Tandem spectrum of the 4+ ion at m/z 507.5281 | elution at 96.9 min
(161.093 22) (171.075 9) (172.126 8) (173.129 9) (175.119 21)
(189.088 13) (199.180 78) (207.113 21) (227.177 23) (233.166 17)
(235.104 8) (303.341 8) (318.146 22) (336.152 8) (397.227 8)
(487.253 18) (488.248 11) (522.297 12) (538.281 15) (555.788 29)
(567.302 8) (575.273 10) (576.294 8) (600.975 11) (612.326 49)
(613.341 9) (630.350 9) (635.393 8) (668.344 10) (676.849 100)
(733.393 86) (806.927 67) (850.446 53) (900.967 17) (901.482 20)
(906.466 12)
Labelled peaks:
175.12  y1
488.25  y4
575.27  y5
487.25  y8++
555.79  y9++
612.33  y10++
676.85  y11++
733.39  y12++
806.93  y13++
538.28  y13+++
850.45  y14++
567.30  y14+++
900.97  y15++
600.98  y15+++
227.18  b2
668.34  y11-NH3++
199.18  a2
161.09  int(TS-CO)
171.08  int(TS-H2O)
189.09  int(TS)
Call: LITSFLELHRLESPSER - very high, 99%
Theoretical neutral mass: 2026.0847 Da | Error: -0.7 ppm | Cleavages seen: 11 of 16 | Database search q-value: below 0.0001 | Protein: Cytochrome b-245 chaperone 1 (Cybc1, Q3TYS2) | Protein positions: 156-172 | Order not fixed by the main ion series: R10-E12, P14-E16

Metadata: This one is from Mus musculus. Digestion: trypsin. Measured on Orbitrap Exploris 480 (HCD).